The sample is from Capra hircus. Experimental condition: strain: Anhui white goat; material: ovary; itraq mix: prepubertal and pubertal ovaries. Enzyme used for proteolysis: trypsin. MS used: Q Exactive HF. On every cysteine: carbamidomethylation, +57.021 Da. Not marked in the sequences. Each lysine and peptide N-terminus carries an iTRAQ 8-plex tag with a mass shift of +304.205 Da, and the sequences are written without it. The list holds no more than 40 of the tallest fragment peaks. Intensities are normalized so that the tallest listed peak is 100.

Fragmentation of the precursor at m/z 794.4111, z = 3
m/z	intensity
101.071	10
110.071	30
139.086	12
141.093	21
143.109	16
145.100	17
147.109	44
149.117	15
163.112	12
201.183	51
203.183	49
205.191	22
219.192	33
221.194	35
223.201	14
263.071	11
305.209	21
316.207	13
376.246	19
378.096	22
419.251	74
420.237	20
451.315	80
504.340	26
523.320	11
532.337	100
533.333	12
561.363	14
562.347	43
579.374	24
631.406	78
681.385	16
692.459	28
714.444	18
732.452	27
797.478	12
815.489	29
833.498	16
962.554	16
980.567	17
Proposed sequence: NLVTTFSNMDDM(ox)LQK (0.55) / NLVTTFSNM(ox)DDMLQK (0.45)
Too few site-determining ions to place the modification firmly.
Observed mass: 2380.211 Da
Interpreted peaks (first sequence):
451.32,y1
579.37,y2
692.46,y3
419.25,b1
532.34,b2
631.41,b3
732.45,b4
833.50,b5
980.57,b6
561.36,y2-H2O
562.35,y2-NH3
714.44,b4-H2O
815.49,b5-H2O
962.55,b6-H2O
504.34,a2
378.10,internal DDM(ox)
101.07,Imm-Q
305.21,tag ion